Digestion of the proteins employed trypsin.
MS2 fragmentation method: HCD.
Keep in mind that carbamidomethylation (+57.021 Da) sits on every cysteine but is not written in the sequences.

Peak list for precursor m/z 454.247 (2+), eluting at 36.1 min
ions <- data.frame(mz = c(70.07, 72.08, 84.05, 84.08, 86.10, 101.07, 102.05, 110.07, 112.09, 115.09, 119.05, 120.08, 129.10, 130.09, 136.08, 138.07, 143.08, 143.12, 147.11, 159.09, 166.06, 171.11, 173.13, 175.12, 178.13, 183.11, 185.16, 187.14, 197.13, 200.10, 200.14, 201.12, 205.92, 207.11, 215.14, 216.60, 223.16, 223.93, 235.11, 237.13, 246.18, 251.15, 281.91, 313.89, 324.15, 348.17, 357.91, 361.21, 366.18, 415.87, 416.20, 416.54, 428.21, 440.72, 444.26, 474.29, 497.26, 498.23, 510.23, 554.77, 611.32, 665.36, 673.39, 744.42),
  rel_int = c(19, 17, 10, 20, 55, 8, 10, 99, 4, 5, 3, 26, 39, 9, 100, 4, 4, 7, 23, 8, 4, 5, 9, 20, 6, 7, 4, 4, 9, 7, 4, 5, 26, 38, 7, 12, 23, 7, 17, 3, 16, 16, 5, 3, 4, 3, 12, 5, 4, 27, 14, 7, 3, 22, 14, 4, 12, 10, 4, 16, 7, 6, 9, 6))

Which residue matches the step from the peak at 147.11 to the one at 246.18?
The residue matching the gap of 99.07 is valine (V), residue mass 99.07.

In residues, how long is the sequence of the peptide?
A total of 8 residues.

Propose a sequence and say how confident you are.
YAAQLDVK (confident, 99%)

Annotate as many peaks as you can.
72.08 [imm V] | 84.05 [imm Q-NH3] | 84.08 [imm K-NH3] | 86.10 [imm L/I] | 101.07 [imm Q] | 129.10 [y1-H2O] | 130.09 [y1-NH3] | 136.08 [imm Y] | 147.11 [y1] | 207.11 [a2] | 235.11 [b2] | 246.18 [y2] | 361.21 [y3] | 428.21 [internal-AQLD] | 474.29 [y4] | 673.39 [y6]

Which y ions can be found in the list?
y1, y2, y3, y4 and y6.

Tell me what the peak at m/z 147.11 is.
m/z 147.11, ion y1, the last residue (K), charge 1+.

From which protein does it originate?
Signal-induced proliferation-associated 1-like protein 3 (Sipa1l3, G3X9J0), residues 663 to 670.